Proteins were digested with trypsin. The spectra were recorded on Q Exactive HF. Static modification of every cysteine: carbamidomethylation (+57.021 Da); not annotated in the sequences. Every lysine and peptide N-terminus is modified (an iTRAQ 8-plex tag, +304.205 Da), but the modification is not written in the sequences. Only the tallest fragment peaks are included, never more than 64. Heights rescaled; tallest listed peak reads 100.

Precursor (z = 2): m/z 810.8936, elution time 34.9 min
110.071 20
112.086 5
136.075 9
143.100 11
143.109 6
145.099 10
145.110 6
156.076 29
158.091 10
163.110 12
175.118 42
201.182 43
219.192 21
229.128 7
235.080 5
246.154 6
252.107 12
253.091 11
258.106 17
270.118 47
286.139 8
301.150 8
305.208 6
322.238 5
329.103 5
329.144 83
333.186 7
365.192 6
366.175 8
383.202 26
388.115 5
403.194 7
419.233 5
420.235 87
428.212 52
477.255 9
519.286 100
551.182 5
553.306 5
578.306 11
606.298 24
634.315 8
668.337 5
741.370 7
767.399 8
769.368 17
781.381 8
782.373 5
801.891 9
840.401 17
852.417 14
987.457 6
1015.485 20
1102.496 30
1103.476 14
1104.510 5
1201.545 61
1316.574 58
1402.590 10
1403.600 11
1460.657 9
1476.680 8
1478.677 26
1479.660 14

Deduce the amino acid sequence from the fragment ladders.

The 2+ precursor ion, m/z 810.8936, has neutral mass 1619.773 Da.

y series, read from the C-terminus, starting from water plus a proton (19.018):
y1 175.118: +156.100 = R
y2 246.154: +71.036 = A
y3 333.186: +87.032 = S
y5 519.286: +186.100 = a gap that fits S + V (order open)
y6 634.315: +115.029 = D
y7 781.381: +147.066 = F
y8 852.417: +71.036 = A
y9 1015.485: +163.068 = Y
Gap between the last y ion and the whole peptide (MH+): 605.29 = a gap that fits D + W, after taking off the terminal +304.21 (order open)

b series, N-terminal residue first, counted from a proton (1.007):
b1 420.235: +419.228 = D with the terminal +304.21
b2 477.255: +57.020 = G
b3 606.298: +129.043 = E
b4 769.368: +163.070 = Y
b5 840.401: +71.033 = A
b6 987.457: +147.056 = F
b7 1102.496: +115.039 = D
b8 1201.545: +99.049 = V

Across the two ladders, b 1201.545 to the complement of y 333.186: 87.06 = S

The matching peptide is DGEYAFDVSSAR; 1619.773 Da is its calculated mass.

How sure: very high, 99%
Fragment ions:
| m/z | ion |
|---|---|
| 112.086 | imm R-NH3 |
| 136.075 | imm Y |
| 158.091 | y_1-NH3 |
| 175.118 | y_1 |
| 229.128 | y_2-NH3 |
| 246.154 | y_2 |
| 333.186 | y_3 |
| 403.194 | y_4-NH3 |
| 420.235 | b_1 |
| 477.255 | b_2 |
| 519.286 | y_5 |
| 578.306 | a_3 |
| 606.298 | b_3 |
| 634.315 | y_6 |
| 741.370 | a_4 |
| 769.368 | b_4 |
| 781.381 | y_7 |
| 801.891 | p-H2O++ |
| 840.401 | b_5 |
| 852.417 | y_8 |
| 987.457 | b_6 |
| 1015.485 | y_9 |
| 1102.496 | b_7 |
| 1201.545 | b_8 |